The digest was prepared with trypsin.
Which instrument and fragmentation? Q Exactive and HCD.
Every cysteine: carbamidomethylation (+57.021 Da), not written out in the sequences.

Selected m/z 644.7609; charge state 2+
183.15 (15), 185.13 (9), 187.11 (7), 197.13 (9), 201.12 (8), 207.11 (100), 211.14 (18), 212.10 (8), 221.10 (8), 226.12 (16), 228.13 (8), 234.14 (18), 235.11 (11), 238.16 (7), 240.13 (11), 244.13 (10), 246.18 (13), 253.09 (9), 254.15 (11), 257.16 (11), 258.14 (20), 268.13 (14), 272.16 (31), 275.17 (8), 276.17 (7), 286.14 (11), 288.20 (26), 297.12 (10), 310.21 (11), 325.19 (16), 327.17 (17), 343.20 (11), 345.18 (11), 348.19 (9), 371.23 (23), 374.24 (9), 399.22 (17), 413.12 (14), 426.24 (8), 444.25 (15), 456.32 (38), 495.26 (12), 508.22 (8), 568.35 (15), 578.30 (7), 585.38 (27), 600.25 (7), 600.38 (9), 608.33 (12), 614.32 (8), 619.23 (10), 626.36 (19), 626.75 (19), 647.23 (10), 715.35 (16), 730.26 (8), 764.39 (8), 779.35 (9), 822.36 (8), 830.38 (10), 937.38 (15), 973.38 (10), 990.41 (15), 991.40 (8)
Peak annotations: 234.14 = y(2) +SK; 348.19 = y(3) +N; 495.26 = y(4) +F; 779.35 = y(6) +HM[Oxidation]; 235.11 = b(2) +SF; 647.23 = b(5) +CDH; 578.30 = y(5)-CH4SO; 715.35 = y(6)-CH4SO; 830.38 = y(7)-CH4SO; 990.41 = y(8)-CH4SO; 730.26 = b(6)-CH4SO; 207.11 = a(2); 619.23 = a(5)
Proposed sequence: SFCDHM[Oxidation]FNSK, 85%
Molecular formula: C54H77N15O18S2
Calculated mass: 1287.5012 Da
Intensity explained: 26%
Bonds covered: 6 of 9
Neutral mass: 1287.507 Da
Specificity: one end was not made by the enzyme